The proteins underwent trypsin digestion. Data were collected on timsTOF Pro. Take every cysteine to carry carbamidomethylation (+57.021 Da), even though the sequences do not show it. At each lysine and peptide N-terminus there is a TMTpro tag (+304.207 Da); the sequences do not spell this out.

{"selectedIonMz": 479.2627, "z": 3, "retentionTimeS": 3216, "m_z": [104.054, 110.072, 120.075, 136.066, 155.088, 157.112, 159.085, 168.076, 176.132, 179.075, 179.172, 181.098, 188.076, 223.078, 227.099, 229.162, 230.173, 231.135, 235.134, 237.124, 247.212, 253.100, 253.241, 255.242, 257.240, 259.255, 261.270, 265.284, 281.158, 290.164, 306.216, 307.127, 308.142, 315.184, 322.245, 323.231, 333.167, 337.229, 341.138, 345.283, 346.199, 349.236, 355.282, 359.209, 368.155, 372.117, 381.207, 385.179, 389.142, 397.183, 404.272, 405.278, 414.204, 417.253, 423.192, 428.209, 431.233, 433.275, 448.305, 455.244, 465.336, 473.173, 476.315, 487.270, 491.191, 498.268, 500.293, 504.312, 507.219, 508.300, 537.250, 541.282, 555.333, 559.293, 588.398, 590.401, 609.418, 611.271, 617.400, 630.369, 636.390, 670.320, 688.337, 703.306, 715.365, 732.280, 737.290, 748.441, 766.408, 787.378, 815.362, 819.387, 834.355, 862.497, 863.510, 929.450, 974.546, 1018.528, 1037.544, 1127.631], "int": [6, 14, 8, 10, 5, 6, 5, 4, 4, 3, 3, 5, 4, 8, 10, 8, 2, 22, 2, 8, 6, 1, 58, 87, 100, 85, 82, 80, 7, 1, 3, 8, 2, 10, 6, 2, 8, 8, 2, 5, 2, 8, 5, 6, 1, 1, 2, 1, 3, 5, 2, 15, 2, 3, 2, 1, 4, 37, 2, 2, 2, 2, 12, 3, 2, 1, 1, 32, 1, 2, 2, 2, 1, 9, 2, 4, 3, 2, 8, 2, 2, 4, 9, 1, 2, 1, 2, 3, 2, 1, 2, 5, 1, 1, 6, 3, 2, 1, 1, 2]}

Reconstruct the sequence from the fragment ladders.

The 3+ precursor ion, m/z 479.2627, has neutral mass 1434.766 Da.

For the y series, read from the C-terminus and start from water plus a proton (19.018):
y ion 431.233: +412.215 = an unassigned stretch
y ion 559.293: +128.060 = Q
y ion 688.337: +129.044 = E
y ion 819.387: +131.050 = M
MH+ minus the last y ion: 616.39 = an unassigned stretch

b fragments, read from the N-terminus, starting with one proton (1.007):
b1 433.275: +432.268 = Q with the terminal +304.21
b2 504.312: +71.037 = A
b3 617.400: +113.088 = L/I
b4 748.441: +131.041 = M

Together the steps give QALMEQ<gap 412.215>, with each open stretch written as its mass. Each L may be isoleucine.

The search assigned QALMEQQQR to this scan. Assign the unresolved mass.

QQR accounts for the 412.215 gap (calc. 412.218).
Peptide mass: 1434.757 Da (calculated).

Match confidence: probable, 90%
What each peak is:
  433.275 b1
  504.312 b2
  405.278 a1
  476.315 a2
  559.293 y4
  688.337 y5
  617.400 b3
  104.054 imm(M)
  819.387 y6
  431.233 y3
  670.320 y5-H2O
  748.441 b4
  414.204 y3-NH3